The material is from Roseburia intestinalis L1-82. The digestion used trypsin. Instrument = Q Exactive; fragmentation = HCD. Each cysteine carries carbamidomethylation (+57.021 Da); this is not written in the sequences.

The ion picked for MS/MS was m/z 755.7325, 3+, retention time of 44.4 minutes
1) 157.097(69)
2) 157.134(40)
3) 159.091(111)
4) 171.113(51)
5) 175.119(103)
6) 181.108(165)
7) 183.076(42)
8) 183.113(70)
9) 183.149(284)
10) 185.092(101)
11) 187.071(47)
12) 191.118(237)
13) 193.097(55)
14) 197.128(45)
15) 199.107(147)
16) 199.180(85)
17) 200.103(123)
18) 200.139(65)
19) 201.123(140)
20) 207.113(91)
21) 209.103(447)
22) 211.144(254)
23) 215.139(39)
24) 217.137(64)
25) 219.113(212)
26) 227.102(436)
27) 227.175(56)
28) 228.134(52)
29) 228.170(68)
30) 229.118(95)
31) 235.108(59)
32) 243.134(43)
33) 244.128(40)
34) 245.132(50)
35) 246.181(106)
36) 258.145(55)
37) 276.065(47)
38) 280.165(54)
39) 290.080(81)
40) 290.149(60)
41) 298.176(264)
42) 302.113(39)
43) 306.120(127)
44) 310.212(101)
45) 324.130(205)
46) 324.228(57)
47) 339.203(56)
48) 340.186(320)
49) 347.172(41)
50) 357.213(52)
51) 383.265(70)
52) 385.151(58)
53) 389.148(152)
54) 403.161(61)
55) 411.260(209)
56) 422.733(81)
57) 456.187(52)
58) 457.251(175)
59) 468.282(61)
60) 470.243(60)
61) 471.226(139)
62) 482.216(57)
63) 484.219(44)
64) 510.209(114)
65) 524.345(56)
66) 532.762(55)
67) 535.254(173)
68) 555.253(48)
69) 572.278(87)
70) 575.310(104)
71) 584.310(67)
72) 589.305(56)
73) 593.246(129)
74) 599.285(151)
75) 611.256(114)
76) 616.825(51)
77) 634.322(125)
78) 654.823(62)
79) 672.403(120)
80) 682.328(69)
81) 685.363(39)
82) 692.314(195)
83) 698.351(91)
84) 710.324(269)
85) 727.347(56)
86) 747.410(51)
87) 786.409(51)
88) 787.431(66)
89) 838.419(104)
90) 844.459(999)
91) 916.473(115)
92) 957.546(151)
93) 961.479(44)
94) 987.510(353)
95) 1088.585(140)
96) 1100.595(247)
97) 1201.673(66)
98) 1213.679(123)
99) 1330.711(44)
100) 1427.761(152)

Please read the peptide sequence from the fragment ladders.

The precursor at m/z 755.7325 with charge 3+ has a neutral mass of 2264.176 Da.

From the C-terminus, the y series, with water plus one proton (19.018) as its origin:
y2 246.181: +227.163 = maybe K + V; order not shown
y4 535.254: +289.073 = maybe C(+57.02) + E; order not shown
y5 634.322: +99.068 = V
y6 747.410: +113.088 = L/I
y7 844.459: +97.049 = P
y8 957.546: +113.087 = L/I
y9 1088.585: +131.039 = M
y10 1201.673: +113.088 = L/I
y11 1330.711: +129.038 = E
y12 1427.761: +97.050 = P
The gap from the last y ion to the whole peptide (MH+) is 837.42, which corresponds to residues left unassigned

b-ion ladder, read starting at the N-terminus, from a single proton (1.007):
b2 209.103: +208.096 = maybe A + H; order not shown
b3 324.130: +115.027 = D
b4 510.209: +186.079 = W
b5 611.256: +101.047 = T
b6 710.324: +99.068 = V
b7 838.419: +128.095 = K

So far the sequence reads [gap 208.096]DWTVKPELMLPLV[gap 289.073][gap 227.163], with masses in place of the unread parts. Read L as L or I.

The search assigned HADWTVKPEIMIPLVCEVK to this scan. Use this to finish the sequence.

208.096 = HA (calculated 208.096)
289.073 = C[+57.0215]E (calculated 289.073)
227.163 = VK (calculated 227.163)
Total: 2264.170 Da calculated, 2264.176 Da from the precursor.

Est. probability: 99%
Annotated peaks: 246.181 -> y2+ +VK, 535.254 -> y4+ +CE, 634.322 -> y5+ +V, 747.410 -> y6+ +L, 844.459 -> y7+ +P, 422.733 -> y7++, 957.546 -> y8+ +I, 1088.585 -> y9+ +M, 1201.673 -> y10+ +I, 1330.711 -> y11+ +E, 1427.761 -> y12+ +P, 209.103 -> b2+ +HA, 324.130 -> b3+ +D, 510.209 -> b4+ +W, 611.256 -> b5+ +T, 710.324 -> b6+ +V, 838.419 -> b7+ +K, 532.762 -> b9++ +PE, 589.305 -> b10++ +I, 654.823 -> b11++ +M, 228.170 -> y2-H2O+, 357.213 -> y3-H2O+, 306.120 -> b3-H2O+, 593.246 -> b5-H2O+, 692.314 -> b6-H2O+, 181.108 -> a2+, 482.216 -> a4+, 682.328 -> a6+, 310.212 -> int(PLV), 324.228 -> int(IPL), 340.186 -> int(PEI), 385.151 -> int(DWT-H2O), 389.148 -> int(VCE), 403.161 -> int(DWT), 468.282 -> int(KPEI), 470.243 -> int(PLVC), 471.226 -> int(PEIM), 584.310 -> int(PEIMI), 599.285 -> int(PLVCE), 698.351 -> int(PLVCEV), 159.091 -> immonium W